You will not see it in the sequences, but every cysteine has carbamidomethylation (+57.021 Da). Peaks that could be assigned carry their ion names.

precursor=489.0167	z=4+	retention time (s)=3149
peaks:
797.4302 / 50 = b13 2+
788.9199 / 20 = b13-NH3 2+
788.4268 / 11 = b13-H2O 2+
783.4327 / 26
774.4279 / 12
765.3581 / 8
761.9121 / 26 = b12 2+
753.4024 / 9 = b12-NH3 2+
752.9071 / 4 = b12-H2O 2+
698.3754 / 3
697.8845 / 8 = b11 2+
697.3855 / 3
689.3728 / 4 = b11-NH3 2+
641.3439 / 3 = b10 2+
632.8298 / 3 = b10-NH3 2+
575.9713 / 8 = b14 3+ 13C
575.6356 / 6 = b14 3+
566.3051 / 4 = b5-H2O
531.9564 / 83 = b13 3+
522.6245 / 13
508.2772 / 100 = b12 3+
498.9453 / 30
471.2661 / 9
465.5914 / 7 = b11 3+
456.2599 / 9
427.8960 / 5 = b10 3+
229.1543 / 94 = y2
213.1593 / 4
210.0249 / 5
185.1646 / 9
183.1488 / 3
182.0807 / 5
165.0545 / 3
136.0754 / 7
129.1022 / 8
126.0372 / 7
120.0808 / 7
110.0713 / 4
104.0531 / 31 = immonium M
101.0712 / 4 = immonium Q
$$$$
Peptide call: LQDARRRQEQIQAMPL
Confidence in the match: probable, 90%
Modifications: none | Formula: C81H141N29O25S | Error: +0.1 ppm | Bonds covered: 5 of 15 | Taxon: Homo sapiens | Neutral mass: 1952.038 Da | Residues whose order the peaks leave open: L1-Q10, P15-L16

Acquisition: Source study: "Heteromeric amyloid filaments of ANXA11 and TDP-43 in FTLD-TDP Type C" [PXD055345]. The sample comes from Homo sapiens. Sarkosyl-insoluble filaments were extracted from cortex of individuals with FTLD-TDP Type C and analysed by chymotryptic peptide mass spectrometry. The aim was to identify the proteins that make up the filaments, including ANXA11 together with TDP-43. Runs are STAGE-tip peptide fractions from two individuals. Sarkosyl-insoluble filaments, HFIP disassembly, urea, reduction/alkylation, chymotrypsin digestion, STAGE-tip fractionation (5-60% MeCN), nanoLC C18, Q Exactive Plus, DDA top15. Proteolysis: chymotrypsin. Fragmentation was carried out by HCD, with Q Exactive Plus as the instrument.